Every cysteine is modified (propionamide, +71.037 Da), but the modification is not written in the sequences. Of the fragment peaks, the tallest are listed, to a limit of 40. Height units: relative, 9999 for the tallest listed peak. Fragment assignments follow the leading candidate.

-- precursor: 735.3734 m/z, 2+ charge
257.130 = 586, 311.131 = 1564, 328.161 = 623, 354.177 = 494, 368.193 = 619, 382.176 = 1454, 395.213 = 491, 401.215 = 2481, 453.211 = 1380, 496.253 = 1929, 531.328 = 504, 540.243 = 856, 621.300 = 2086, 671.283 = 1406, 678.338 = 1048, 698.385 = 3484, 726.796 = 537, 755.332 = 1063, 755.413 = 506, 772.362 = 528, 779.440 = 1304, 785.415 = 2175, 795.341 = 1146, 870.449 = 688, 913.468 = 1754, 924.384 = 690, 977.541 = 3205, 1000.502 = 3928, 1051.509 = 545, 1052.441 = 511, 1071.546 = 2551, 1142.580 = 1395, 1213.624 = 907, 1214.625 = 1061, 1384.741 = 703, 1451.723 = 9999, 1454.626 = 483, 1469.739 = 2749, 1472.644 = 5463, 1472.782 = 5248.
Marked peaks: 401.215 y3 +PER | 698.385 y6 +PSL | 785.415 y7 +S | 913.468 y8 +Q | 1000.502 y9 +S | 1071.546 y10 +A | 1142.580 y11 +A | 1213.624 y12 +A | 328.161 b3 +QQA | 772.362 b8 | 311.131 b3-NH3 | 382.176 b4-NH3 | 453.211 b5-NH3 | 540.243 b6-NH3 | 755.332 b8-NH3 | 1051.509 b11-H2O | 1469.739 precursor | 1214.625 y12 13C
Proposed sequence: QQAAASQSPSLPER (prob. 0.99)
Intensity explained: 43%; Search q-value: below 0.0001; Neutral mass: 1468.732 Da

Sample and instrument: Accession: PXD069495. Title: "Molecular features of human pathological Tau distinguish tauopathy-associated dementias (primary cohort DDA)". Species: Homo sapiens. Experimental condition: material: cerebral cortex; clinical group: chronic traumatic encephalopathy; extract: sarkosyl-insoluble fraction. The protease used was trypsin. Acquisition was done on timsTOF Pro.